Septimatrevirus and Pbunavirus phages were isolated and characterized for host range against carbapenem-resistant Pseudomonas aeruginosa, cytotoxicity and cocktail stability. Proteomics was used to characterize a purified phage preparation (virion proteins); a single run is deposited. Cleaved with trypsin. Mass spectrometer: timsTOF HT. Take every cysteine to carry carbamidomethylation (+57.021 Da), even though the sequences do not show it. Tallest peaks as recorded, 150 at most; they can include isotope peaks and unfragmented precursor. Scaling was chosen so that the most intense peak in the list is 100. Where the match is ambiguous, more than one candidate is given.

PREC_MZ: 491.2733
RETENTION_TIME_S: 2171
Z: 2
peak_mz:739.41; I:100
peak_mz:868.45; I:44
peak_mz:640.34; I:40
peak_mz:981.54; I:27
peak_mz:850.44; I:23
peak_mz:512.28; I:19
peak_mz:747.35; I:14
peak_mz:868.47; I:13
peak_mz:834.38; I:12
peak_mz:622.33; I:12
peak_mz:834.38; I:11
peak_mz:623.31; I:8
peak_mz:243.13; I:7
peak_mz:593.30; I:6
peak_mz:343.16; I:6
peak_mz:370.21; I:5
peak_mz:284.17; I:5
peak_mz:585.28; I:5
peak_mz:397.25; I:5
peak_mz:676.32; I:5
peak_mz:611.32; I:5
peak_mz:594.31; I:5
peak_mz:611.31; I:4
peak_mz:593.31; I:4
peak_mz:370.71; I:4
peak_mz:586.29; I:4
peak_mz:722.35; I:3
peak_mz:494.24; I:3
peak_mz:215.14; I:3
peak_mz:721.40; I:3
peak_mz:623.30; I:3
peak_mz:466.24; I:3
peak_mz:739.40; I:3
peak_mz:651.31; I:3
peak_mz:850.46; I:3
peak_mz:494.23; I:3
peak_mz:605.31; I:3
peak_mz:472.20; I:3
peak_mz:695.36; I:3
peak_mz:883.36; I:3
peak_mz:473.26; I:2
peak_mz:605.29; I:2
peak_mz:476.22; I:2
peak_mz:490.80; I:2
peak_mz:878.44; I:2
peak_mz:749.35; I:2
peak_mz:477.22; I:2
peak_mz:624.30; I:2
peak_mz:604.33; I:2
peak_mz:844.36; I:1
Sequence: LEVQDLHK (0.99)
Monoisotopic mass: 980.5291 Da
Precursor mass error: +3.0 ppm
Matched intensity: 70%
Cleavages seen: 6 of 7
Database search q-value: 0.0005
Neutral mass: 980.532 Da
What each peak is: 284.17 = y2; 397.25 = y3; 512.28 = y4; 640.34 = y5; 739.41 = y6; 370.21 = y6++; 868.45 = y7; 243.13 = b2; 585.28 = b5; 622.33 = y5-H2O; 623.31 = y5-NH3; 721.40 = y6-H2O; 850.44 = y7-H2O; 981.54 = p; 343.16 = internal-VQD; 494.24 = internal-QDLH; 370.71 = y6++ isotope; 586.29 = b5 isotope